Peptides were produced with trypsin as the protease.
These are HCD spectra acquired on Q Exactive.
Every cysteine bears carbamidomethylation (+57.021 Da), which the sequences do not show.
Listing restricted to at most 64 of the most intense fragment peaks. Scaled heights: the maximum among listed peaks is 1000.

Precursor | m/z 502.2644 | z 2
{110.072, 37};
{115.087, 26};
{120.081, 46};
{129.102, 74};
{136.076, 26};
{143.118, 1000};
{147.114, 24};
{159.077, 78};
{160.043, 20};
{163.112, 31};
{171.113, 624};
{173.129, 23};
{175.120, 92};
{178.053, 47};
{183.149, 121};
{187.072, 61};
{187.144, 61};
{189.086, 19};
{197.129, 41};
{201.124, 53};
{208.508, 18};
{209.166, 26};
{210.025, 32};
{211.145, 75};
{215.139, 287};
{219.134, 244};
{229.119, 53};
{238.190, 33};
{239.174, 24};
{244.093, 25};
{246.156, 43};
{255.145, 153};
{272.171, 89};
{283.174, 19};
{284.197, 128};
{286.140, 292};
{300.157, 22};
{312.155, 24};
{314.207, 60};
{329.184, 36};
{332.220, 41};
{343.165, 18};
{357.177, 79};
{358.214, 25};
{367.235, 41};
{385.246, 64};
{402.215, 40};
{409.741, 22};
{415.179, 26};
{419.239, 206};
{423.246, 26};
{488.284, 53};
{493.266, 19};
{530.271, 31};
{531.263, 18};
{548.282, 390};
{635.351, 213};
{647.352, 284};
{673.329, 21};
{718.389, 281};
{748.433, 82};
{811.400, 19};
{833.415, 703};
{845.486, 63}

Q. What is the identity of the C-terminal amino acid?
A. Arginine [R].

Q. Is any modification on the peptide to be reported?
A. Negative.

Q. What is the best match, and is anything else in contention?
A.
  GIDAVEFPR [near certain, 99%]

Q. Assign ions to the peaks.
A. 120.081 [imm F], 143.118 [a2], 171.113 [b2], 175.120 [y1], 187.072 [int DA], 201.124 [int ID-CO], 229.119 [int ID], 255.145 [y2-NH3], 272.171 [y2], 286.140 [b3], 300.157 [int IDA], 329.184 [a4], 357.177 [b4], 402.215 [y3-NH3], 415.179 [int DAVE], 419.239 [y3], 530.271 [y4-H2O], 548.282 [y4], 647.352 [y5], 718.389 [y6], 811.400 [b8-H2O], 833.415 [y7]
Likely interfering peptide: GTPLFIEAR (2+), giving 159.077 [b2], 246.156 [y2], 488.284 [y4], 635.351 [y5], 748.433 [y6], 845.486 [y7]